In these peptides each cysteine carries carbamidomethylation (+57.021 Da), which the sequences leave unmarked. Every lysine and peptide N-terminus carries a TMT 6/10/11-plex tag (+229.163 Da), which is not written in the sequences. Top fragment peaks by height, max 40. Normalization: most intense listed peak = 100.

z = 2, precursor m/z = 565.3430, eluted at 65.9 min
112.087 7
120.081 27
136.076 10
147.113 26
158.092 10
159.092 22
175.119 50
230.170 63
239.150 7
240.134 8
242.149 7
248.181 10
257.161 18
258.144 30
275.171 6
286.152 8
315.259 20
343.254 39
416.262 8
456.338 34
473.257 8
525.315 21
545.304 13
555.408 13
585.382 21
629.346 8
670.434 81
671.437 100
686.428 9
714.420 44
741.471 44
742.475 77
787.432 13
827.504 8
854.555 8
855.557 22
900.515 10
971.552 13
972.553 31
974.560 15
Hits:
1. LIEELQR | 0.80
2. LLEELQR | 0.20
Peaks accounted for, taking the likeliest candidate:
175.119 y1
416.262 y3
545.304 y4
787.432 y6
343.254 b1
456.338 b2
585.382 b3
714.420 b4
827.504 b5
158.092 y1-NH3
286.152 y2-NH3
315.259 a1
686.428 a4
112.087 imm R-NH3
230.170 intact tag

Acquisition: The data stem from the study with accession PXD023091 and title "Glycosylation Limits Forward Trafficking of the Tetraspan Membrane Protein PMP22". Derived from Homo sapiens. Recorded for this sample: strain: HEK293; material: cell lysate; treatment: anti-myc co-immunoprecipitation (PMP22 bait); extract: anti-myc immunoprecipitate; method: TMT 6-plex, MudPIT LC-MS/MS. Protease: trypsin. Fragmentation was carried out by HCD.